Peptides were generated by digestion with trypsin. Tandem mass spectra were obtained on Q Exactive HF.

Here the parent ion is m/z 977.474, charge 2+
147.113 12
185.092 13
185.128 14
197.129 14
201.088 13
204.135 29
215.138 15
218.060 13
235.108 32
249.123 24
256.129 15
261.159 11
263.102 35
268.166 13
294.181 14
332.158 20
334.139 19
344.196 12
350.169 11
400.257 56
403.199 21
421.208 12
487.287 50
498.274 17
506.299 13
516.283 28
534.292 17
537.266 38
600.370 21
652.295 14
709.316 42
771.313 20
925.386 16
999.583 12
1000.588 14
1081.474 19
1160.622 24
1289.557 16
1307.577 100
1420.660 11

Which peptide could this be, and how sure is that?
IATTFIPEGVTDGN[Deamidated]GGEFK, 99%

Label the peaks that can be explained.
  147.113 y1 +K
  294.181 y2 +F
  537.266 y5 +GGE
  652.295 y6 +N[Deamidated]
  709.316 y7 +G
  925.386 y9 +TD
  1081.474 y11 +GV
  1307.577 y13 +PE
  1420.660 y14 +I
  185.128 b2 +IA
  534.292 b5 +TTF
  1289.557 y13-H2O
  268.166 b3-H2O
  516.283 b5-H2O
  506.299 a5
  332.158 internal TTF-H2O
  334.139 internal GEF
  350.169 internal TTF
  421.208 internal ATTF